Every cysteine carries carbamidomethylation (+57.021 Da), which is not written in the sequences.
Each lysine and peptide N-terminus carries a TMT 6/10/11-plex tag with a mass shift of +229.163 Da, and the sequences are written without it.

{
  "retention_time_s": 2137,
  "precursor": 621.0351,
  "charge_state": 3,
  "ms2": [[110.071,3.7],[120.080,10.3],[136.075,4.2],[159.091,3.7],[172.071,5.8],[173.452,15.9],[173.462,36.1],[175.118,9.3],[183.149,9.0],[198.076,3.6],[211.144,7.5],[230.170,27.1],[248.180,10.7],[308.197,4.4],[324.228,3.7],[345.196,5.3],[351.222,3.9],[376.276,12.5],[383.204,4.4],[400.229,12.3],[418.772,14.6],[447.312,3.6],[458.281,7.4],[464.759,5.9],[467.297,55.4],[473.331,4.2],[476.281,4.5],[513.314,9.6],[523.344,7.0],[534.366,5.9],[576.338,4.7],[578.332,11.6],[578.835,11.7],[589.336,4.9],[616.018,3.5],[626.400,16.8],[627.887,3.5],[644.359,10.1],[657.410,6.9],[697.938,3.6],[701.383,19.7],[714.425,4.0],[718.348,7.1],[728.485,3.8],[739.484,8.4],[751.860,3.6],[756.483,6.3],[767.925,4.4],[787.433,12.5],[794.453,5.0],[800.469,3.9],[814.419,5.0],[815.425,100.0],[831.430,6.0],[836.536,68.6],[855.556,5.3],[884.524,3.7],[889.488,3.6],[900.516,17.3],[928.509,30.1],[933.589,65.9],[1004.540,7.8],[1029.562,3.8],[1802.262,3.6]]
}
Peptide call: N(+0.98)LWGNLPPLLLPQR
How sure: 99%
Other candidates: none found
PTMs: deamidation on N1
Calculated monoisotopic mass: 1860.0824 Da
Error: +0.6 ppm
Matched intensity: 68%
Backbone bonds with an ion: 12 of 13
Protein's organism: Homo sapiens
Measured neutral mass: 1860.083 Da
Residues the ladder does not order: P12-Q13
Identified fragments: 815.425 (b5), 836.536 (y7), 933.589 (y8), 467.297 (y8++), 928.509 (b6), 230.170 (cleaved tag), 701.383 (b4), 900.516 (a6), 626.400 (y5), 418.772 (y7++), 787.433 (a5), 400.229 (y3), 644.359 (b3), 513.314 (y4), 175.118 (y1), 183.149 (internal LP-CO), 739.484 (y6), 211.144 (internal LP), 458.281 (b2), 534.366 (internal PPLLL), 172.071 (internal GN), 345.196 (b1), 383.204 (y3-NH3), 308.197 (internal LPP), 159.091 (imm. W), 324.228 (internal PLL)

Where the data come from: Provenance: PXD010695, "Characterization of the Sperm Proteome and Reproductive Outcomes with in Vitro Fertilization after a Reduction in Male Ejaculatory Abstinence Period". The sample material stems from Homo sapiens. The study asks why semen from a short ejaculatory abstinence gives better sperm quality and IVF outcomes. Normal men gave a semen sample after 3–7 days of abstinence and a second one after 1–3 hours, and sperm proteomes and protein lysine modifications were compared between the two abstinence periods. Recorded for this sample: material: sperm from semen; clinical group: normal. Cleaved with trypsin. Instrument: Orbitrap Fusion (fragmentation by HCD).